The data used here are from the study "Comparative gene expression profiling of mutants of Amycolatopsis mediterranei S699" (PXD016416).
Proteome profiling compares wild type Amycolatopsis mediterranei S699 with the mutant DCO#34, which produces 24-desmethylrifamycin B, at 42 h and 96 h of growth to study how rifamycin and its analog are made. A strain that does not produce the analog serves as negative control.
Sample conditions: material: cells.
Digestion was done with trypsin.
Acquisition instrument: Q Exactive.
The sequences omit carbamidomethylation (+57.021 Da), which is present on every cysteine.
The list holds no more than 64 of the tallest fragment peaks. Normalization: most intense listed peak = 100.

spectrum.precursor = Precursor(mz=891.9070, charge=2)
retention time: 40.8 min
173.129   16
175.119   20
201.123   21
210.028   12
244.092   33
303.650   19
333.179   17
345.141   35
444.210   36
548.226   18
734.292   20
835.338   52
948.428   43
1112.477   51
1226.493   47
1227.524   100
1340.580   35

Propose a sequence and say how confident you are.
1. VTDQIDYLTADEEDR	very strong

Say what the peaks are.
173.129 = a2 | 175.119 = y1 | 201.123 = b2 | 244.092 = internal DQ | 345.141 = internal TDQ | 444.210 = b4 | 548.226 = y4 | 734.292 = y6 | 835.338 = y7 | 948.428 = y8 | 1226.493 = y10